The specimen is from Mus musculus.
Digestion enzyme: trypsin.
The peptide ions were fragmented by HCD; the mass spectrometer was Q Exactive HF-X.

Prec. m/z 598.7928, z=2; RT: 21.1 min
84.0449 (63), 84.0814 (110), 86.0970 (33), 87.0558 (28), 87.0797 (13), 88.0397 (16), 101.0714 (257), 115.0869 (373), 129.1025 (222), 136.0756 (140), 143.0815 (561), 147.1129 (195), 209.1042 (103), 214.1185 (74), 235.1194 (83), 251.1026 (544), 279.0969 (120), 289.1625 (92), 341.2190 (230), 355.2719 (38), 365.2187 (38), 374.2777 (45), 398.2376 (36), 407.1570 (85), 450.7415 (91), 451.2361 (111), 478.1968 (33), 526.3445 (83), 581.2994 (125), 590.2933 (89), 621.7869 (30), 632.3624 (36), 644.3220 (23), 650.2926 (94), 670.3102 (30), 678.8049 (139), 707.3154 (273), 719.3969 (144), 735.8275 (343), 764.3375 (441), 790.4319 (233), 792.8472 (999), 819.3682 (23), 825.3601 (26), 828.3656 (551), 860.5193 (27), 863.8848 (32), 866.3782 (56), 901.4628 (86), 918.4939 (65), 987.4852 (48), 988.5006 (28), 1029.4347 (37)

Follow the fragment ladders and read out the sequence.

The neutral mass of the precursor (m/z 598.7928, 2+) is 1195.571 Da.

y ladder (C-terminus first), start = water + proton (19.018):
y1 147.1129: +128.0951 = K
y3 374.2777: +227.1648 = a gap that may be K + V (this step gives no order)
y5 632.3624: +258.0847 = a mass that would fit E + E
y6 719.3969: +87.0345 = S
y7 790.4319: +71.0350 = A
y8 918.4939: +128.0620 = Q
Step from the final y ion to the whole peptide (MH+): 278.08 = a gap that may be D + Y, or M + M(+15.99) (this step gives no order)

b ladder from the N-terminus, baseline proton = 1.007:
b2 279.0969: +278.0896 = a gap that may be D + Y, or F + M, or M + M(+15.99) (this step gives no order)
b3 407.1570: +128.0601 = Q
b4 478.1968: +71.0398 = A

Result: [gap 278.0896]QAS[gap 258.0847][gap 227.1648]K, incomplete where a mass is shown.

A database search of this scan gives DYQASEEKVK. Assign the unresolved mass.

278.0896: DY, 278.090 by calculation
258.0847: EE, 258.085 by calculation
227.1648: KV, 227.163 by calculation
The peptide's calculated mass is 1195.572 Da.

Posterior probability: 99%
Assignments: 147.1129 is y1 +K; 374.2777 is y3 +KV; 632.3624 is y5 +EE; 719.3969 is y6 +S; 790.4319 is y7 +A; 918.4939 is y8 +Q; 279.0969 is b2 +DY; 407.1570 is b3 +Q; 478.1968 is b4 +A; 129.1025 is y1-H2O; 901.4628 is y8-NH3; 450.7415 is y8-H2O^2; 451.2361 is y8-NH3^2; 88.0397 is a1; 251.1026 is a2; 84.0449 is Imm-E-H2O; 84.0814 is Imm-K-NH3; 101.0714 is Imm-Q; 136.0756 is Imm-Y